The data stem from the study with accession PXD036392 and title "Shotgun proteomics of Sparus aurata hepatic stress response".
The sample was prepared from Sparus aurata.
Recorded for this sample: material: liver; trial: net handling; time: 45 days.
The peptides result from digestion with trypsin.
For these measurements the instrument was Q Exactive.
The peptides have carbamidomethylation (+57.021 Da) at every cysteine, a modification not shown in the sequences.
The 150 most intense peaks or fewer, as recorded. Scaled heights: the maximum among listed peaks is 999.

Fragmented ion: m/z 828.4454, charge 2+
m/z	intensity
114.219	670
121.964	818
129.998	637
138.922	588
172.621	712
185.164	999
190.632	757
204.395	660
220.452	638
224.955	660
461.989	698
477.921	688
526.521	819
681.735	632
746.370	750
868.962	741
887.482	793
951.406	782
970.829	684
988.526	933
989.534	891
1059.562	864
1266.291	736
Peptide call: VIDPATATGVDLQDIK (uncertain, 60%)
Precursor neutral mass: 1654.876 Da
Interpreted peaks:
a(2)	185.164
y(9)	988.526
y(9) M+1	989.534
y(10)	1059.562
y(8)	887.482